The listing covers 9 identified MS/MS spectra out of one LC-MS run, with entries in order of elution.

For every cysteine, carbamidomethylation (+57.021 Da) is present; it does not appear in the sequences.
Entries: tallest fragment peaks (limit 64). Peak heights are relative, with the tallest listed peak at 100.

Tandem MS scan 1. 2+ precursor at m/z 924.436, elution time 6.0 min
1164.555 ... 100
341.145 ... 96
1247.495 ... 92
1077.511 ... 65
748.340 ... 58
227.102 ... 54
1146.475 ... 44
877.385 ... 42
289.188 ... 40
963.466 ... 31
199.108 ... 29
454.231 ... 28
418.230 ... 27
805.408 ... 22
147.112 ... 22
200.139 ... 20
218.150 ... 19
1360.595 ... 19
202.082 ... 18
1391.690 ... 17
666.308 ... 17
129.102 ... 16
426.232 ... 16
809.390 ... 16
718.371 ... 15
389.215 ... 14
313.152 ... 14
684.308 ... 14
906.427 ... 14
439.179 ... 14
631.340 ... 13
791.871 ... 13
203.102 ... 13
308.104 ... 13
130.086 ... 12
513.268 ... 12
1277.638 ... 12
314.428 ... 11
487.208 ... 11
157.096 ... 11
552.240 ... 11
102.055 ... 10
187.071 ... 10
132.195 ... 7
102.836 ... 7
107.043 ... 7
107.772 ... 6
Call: ETPENLSNGTSSNVEAAK
Est. probability: 99%
Mods: none; Elemental formula: C74H122N22O33; Matched intensity: 63%; Residues the ladder does not order: E1-T2, P3-E4, G9-T10, N13-V14
Fragment matches:
y(12): 1164.555
internal PEN: 341.145
y(11): 1077.511
internal PE: 227.102
y(3): 289.188
y(10): 963.466
internal TP: 199.108
internal PENL: 454.231
y(4): 418.230
y(8): 805.408
y(1): 147.112
y(2)-H2O: 200.139
y(2): 218.150
internal SN: 202.082
y(14): 1391.690
b(6)-H2O: 666.308
y(1)-H2O: 129.102
y(16) 2+: 809.390
y(7): 718.371
b(6): 684.308
b(4)-H2O: 439.179
y(6): 631.340
a(2): 203.102
y(1)-NH3: 130.086
y(13): 1277.638
a(1): 102.055

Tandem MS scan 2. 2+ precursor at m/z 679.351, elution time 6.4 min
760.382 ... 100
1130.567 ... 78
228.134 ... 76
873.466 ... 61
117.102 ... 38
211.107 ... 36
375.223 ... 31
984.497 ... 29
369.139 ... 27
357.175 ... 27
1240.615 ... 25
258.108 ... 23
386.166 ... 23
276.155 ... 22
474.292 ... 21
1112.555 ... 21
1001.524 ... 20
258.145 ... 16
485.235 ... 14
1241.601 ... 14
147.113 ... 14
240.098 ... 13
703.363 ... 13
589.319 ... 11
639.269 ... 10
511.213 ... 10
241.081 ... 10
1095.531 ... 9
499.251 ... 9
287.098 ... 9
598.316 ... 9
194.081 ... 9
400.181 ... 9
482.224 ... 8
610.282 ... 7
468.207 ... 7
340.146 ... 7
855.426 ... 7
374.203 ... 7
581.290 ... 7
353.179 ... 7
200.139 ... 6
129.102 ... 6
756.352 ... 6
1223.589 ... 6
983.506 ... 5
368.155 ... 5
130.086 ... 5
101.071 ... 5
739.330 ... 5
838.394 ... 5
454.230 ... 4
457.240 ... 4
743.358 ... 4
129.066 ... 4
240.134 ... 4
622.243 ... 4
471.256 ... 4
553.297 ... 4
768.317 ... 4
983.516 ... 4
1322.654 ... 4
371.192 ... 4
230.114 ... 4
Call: VQEQLGNDVVEK
Est. probability: 99%
Mods: none; Elemental formula: C57H96N16O22; Matched intensity: 80%; Residues the ladder does not order: V1-Q2
Fragment matches:
y(7): 760.382
y(10): 1130.567
b(2): 228.134
y(8): 873.466
b(2)-NH3: 211.107
y(3): 375.223
y(9)-NH3: 984.497
b(3): 357.175
y(11)-H2O: 1240.615
internal QE: 258.108
internal QEQ: 386.166
y(2): 276.155
y(4): 474.292
y(10)-H2O: 1112.555
y(9): 1001.524
y(2)-H2O: 258.145
b(4): 485.235
y(11)-NH3: 1241.601
y(1): 147.113
internal QE-H2O: 240.098
y(6): 703.363
y(5): 589.319
internal QEQL: 499.251
internal GND: 287.098
b(5): 598.316
internal LGND: 400.181
b(4)-NH3: 468.207
b(3)-NH3: 340.146
b(5)-NH3: 581.290
internal EQL-H2O: 353.179
a(2): 200.139
y(1)-H2O: 129.102
internal QEQ-H2O: 368.155
y(1)-NH3: 130.086
imm(Q): 101.071
a(4): 457.240
y(7)-NH3: 743.358
y(9)-H2O: 983.516
internal EQL: 371.192
internal QE-CO: 230.114

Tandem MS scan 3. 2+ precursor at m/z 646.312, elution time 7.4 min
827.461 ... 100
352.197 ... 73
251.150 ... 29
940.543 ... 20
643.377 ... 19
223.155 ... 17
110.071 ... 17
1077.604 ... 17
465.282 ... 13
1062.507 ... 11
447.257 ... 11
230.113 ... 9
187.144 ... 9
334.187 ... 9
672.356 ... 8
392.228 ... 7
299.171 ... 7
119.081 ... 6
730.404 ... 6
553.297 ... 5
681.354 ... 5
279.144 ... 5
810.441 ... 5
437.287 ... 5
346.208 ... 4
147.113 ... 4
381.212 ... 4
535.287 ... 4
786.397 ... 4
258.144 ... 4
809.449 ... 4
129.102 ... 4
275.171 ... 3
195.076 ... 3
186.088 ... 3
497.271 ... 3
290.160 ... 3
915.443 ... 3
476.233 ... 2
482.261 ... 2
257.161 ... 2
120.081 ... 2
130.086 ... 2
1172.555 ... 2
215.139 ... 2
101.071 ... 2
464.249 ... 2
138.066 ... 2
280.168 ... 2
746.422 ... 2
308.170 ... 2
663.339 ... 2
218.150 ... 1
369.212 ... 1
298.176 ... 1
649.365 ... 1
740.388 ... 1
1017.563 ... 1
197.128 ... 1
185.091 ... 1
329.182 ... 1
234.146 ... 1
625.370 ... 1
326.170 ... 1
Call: TQFENPVEEAK
Est. probability: 90%
Mods: none; Elemental formula: C56H86N14O21; Matched intensity: 11%; Residues the ladder does not order: T1-Q2, P6-V7
Fragment matches:
y(9): 1062.507
b(2): 230.113
y(6): 672.356
y(1): 147.113
y(7): 786.397
y(1)-H2O: 129.102
y(8): 915.443
y(4): 476.233
imm(F): 120.081
y(1)-NH3: 130.086
y(10)-H2O: 1172.555
imm(Q): 101.071
y(2): 218.150
y(3)-H2O: 329.182

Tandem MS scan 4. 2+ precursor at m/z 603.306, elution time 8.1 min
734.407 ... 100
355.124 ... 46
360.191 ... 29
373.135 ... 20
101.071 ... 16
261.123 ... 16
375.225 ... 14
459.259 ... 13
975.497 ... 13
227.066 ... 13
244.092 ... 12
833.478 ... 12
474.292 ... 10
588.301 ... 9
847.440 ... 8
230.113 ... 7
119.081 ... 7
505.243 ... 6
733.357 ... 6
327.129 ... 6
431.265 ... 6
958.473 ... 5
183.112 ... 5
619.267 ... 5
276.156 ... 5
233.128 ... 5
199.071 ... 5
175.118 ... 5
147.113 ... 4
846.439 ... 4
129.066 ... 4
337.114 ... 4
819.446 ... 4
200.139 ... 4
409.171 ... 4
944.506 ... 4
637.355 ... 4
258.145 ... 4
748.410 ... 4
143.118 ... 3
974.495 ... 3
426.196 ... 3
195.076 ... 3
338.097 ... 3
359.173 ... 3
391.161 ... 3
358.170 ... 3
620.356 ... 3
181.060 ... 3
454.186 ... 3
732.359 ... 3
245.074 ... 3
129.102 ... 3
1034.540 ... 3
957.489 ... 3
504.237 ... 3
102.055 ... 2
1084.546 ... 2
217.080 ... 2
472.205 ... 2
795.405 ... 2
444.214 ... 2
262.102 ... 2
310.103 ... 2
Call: EDQVPYVVEK
Est. probability: 99%
Mods: none; Elemental formula: C54H84N12O19; Matched intensity: 68%; Residues the ladder does not order: E1-D2
Fragment matches:
y(6): 734.407
b(3)-H2O: 355.124
internal VPY: 360.191
b(3): 373.135
imm(Q): 101.071
internal PY: 261.123
y(3): 375.225
internal VPYV: 459.259
b(2)-H2O: 227.066
internal DQ: 244.092
y(7): 833.478
y(4): 474.292
internal PYVVE: 588.301
y(2): 276.156
internal PY-CO: 233.128
y(1): 147.113
y(8)-NH3: 944.506
y(5): 637.355
y(2)-H2O: 258.145
b(2): 245.074
y(1)-H2O: 129.102
a(1): 102.055
a(2): 217.080
b(4): 472.205

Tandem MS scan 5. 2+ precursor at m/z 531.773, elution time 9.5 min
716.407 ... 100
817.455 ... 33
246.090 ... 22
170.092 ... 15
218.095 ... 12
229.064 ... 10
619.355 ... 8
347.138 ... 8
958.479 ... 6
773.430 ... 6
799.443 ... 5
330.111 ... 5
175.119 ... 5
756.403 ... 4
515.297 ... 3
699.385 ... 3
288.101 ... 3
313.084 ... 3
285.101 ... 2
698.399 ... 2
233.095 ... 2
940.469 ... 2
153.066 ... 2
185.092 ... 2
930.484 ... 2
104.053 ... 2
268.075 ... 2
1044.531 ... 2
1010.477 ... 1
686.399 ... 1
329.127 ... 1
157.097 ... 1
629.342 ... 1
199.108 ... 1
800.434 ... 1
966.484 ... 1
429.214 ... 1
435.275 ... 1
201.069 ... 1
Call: NMTPSPFLR
Est. probability: 99%
Mods: none; Elemental formula: C47H75N13O13S; Matched intensity: 81%; Residues the ladder does not order: N1-M2, S5-P6, F7-L8
Fragment matches:
y(6): 716.407
y(7): 817.455
b(2): 246.090
a(2): 218.095
b(2)-NH3: 229.064
y(5): 619.355
b(3): 347.138
y(7)-H2O: 799.443
b(3)-NH3: 330.111
y(1): 175.119
y(4)-NH3: 515.297
y(6)-NH3: 699.385
y(6)-H2O: 698.399
internal MT: 233.095
internal PS: 185.092
y(8)-H2O: 930.484
imm(M): 104.053
b(3)-H2O: 329.127
internal PS-CO: 157.097
internal TP: 199.108
y(7)-NH3: 800.434
internal PSPF: 429.214
y(3): 435.275

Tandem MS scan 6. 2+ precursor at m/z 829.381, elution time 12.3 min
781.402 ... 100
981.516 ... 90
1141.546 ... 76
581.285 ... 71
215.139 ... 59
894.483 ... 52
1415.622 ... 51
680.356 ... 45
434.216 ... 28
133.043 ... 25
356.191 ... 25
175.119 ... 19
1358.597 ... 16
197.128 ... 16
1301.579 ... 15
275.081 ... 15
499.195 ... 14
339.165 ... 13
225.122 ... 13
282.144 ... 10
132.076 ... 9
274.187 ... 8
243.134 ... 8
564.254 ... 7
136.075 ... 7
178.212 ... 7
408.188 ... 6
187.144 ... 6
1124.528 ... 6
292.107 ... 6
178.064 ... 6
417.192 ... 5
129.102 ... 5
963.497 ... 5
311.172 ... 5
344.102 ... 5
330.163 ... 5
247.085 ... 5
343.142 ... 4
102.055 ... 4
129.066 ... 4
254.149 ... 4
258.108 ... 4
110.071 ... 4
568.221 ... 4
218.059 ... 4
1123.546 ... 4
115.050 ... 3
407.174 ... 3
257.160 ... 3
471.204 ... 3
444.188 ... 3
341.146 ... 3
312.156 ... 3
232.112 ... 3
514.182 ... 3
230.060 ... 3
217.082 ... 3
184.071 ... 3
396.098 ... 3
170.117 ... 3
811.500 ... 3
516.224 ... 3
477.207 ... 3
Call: EIGGCCSLTVFCVR
Est. probability: 99%
Mods: only the fixed ones; Elemental formula: C68H112N20O22S3; Matched intensity: 82%; Residues the ladder does not order: E1-I2
Fragment matches:
y(6): 781.402
y(8): 981.516
y(9): 1141.546
y(4): 581.285
a(2): 215.139
y(7): 894.483
y(12): 1415.622
y(5): 680.356
y(3): 434.216
imm(C(cam)): 133.043
y(1): 175.119
y(11): 1358.597
y(10): 1301.579
internal GGC: 275.081
b(5)-H2O: 499.195
b(4)-H2O: 339.165
b(2)-H2O: 225.122
b(3)-H2O: 282.144
y(2): 274.187
b(2): 243.134
y(4)-NH3: 564.254
y(9)-NH3: 1124.528
y(3)-NH3: 417.192
y(8)-H2O: 963.497
a(1): 102.055
internal GC: 218.059
y(9)-H2O: 1123.546
internal GG: 115.050
internal VFC: 407.174
y(2)-NH3: 257.160

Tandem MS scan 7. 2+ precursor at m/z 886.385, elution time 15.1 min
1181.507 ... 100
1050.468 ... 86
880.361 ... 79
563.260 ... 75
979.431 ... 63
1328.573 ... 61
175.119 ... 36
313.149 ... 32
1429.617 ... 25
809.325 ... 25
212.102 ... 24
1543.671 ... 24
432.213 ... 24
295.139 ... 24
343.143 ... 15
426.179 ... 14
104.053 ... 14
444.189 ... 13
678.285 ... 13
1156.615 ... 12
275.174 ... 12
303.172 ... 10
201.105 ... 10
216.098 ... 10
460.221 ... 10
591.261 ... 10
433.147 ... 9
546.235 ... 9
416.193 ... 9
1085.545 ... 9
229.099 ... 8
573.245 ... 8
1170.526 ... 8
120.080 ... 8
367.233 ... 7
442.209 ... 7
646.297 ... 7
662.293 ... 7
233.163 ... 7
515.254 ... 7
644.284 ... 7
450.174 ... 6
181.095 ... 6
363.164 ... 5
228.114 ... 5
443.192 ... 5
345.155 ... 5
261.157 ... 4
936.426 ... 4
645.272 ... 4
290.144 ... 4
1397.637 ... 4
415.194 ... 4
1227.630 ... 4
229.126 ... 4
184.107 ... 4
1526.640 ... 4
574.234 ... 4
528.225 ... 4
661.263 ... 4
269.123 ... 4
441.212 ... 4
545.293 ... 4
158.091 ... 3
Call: MPNTFMAVAMDLCDR
Est. probability: 99%
Mods: only the fixed ones; Elemental formula: C73H118N20O23S4; Matched intensity: 83%; Residues the ladder does not order: M1-P2
Fragment matches:
y(10): 1181.507
y(9): 1050.468
y(7): 880.361
y(4): 563.260
y(8): 979.431
y(11): 1328.573
y(1): 175.119
internal PNT: 313.149
y(12): 1429.617
y(6): 809.325
internal PN: 212.102
y(13): 1543.671
internal PNT-H2O: 295.139
b(3): 343.143
b(4)-H2O: 426.179
imm(M): 104.053
b(4): 444.189
y(5): 678.285
a(2): 201.105
internal NT: 216.098
internal PNTF: 460.221
b(5): 591.261
y(3)-NH3: 433.147
y(4)-NH3: 546.235
a(4): 416.193
b(2): 229.099
b(5)-H2O: 573.245
imm(F): 120.080
internal PNTFMA: 662.293
y(3): 450.174
internal NTF: 363.164
internal NTF-H2O: 345.155
y(2): 290.144
internal PN-CO: 184.107
y(13)-NH3: 1526.640
b(5)-NH3: 574.234
y(5)-NH3: 661.263
y(1)-NH3: 158.091

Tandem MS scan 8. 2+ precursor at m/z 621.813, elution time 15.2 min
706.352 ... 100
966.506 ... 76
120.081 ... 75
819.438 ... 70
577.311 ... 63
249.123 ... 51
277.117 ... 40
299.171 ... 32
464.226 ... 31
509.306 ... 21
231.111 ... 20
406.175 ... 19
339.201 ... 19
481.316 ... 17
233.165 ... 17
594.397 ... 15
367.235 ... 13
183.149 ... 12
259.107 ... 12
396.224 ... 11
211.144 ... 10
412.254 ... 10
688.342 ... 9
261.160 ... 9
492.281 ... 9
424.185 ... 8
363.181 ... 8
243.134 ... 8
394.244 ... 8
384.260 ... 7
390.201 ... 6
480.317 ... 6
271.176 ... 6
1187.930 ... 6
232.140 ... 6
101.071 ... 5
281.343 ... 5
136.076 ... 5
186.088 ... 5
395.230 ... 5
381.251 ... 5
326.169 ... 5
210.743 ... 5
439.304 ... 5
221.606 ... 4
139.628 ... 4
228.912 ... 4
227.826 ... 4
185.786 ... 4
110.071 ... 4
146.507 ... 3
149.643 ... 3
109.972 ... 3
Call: EFFLELTMGR
Est. probability: 99%
Mods: none; Elemental formula: C57H87N13O16S; Matched intensity: 67%; Residues the ladder does not order: E1-F2, G9-R10
Fragment matches:
y(6): 706.352
y(8): 966.506
imm(F): 120.081
y(7): 819.438
y(5): 577.311
a(2): 249.123
b(2): 277.117
y(4): 464.226
b(3)-H2O: 406.175
internal FL-CO: 233.165
b(2)-H2O: 259.107
y(6)-H2O: 688.342
internal FL: 261.160
b(3): 424.185
y(3): 363.181
internal LE: 243.134
internal FLE: 390.201
y(2): 232.140

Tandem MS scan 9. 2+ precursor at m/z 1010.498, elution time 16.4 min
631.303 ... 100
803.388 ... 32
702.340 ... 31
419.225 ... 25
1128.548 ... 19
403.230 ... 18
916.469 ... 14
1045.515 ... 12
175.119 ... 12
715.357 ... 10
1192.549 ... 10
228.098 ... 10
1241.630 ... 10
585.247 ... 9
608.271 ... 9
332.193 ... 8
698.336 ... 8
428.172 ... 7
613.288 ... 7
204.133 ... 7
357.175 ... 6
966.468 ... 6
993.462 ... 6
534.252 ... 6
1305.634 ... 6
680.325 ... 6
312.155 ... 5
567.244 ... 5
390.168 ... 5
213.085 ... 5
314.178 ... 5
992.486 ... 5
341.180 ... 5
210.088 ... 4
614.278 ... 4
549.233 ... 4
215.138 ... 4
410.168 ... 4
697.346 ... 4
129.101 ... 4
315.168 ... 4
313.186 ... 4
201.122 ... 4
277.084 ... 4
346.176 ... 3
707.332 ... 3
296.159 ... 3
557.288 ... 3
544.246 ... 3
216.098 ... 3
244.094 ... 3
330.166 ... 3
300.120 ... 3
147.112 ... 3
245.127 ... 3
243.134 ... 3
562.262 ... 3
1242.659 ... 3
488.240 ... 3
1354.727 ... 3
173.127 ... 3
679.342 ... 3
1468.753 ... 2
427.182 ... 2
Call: GTSLENLIM[+15.9949]EITAPDSQGK
Est. probability: 99%
Mods: oxidation on M9; Elemental formula: C84H142N22O33S; Matched intensity: 77%; Residues the ladder does not order: G1-E5, N6-L7
Fragment matches:
y(6): 631.303
y(8): 803.388
y(7): 702.340
y(4): 419.225
y(11)-CH4SO: 1128.548
y(9): 916.469
y(10): 1045.515
b(7): 715.357
y(11): 1192.549
b(3)-H2O: 228.098
y(12)-CH4SO: 1241.630
b(6)-NH3: 585.247
y(3): 332.193
b(7)-NH3: 698.336
y(6)-H2O: 613.288
y(2): 204.133
internal LEN: 357.175
y(5): 534.252
y(12): 1305.634
internal SLE-H2O: 312.155
internal IM[+15.9949]E: 390.168
internal PD: 213.085
b(4)-H2O: 341.180
y(6)-NH3: 614.278
internal IT: 215.138
b(7)-H2O: 697.346
y(1)-H2O: 129.101
y(3)-NH3: 315.168
internal SL: 201.122
internal M[+15.9949]E: 277.084
internal SQ: 216.098
internal EN: 244.094
internal SLE: 330.166
internal PDS: 300.120
y(1): 147.112
internal LE: 243.134
b(5): 488.240
y(13)-CH4SO: 1354.727
internal SL-CO: 173.127
y(14)-CH4SO: 1468.753

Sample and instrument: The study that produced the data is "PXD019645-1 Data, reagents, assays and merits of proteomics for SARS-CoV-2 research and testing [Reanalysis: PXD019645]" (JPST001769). The protease here was trypsin. Acquisition was done on Orbitrap Fusion Lumos.